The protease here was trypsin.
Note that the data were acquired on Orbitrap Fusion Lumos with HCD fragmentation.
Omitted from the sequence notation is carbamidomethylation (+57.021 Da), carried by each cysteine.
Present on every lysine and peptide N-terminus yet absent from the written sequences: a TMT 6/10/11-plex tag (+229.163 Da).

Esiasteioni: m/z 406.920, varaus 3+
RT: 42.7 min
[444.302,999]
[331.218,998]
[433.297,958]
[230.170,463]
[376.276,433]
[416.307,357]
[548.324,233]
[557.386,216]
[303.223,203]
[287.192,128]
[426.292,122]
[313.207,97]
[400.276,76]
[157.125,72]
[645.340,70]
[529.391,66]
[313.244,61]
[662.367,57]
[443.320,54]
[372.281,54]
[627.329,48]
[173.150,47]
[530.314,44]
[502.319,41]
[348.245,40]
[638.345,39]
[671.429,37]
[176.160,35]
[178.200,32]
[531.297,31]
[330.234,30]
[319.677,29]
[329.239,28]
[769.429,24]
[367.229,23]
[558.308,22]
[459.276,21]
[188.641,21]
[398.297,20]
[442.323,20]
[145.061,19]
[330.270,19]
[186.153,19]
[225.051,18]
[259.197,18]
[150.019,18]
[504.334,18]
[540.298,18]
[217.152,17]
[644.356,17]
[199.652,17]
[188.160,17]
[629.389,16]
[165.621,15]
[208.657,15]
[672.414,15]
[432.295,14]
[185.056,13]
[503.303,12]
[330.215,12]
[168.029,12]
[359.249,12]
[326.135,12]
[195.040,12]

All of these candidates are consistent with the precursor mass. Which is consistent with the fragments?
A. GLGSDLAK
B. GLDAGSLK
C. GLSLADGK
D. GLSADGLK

Choice C (GLSLADGK). How many b and y ions match? 4 for A, 4 for B, 8 for C and 4 for D.

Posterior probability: 90%
Peak annotations: y1++ 188.641 | y2++ 217.152 | intact tag 230.170 | a1 259.197 | b1 287.192 | y1-NH3 359.249 | a2 372.281 | y1 376.276 | b2 400.276 | y2 433.297 | y3-H2O 530.314 | y3-NH3 531.297 | y3 548.324 | b5 671.429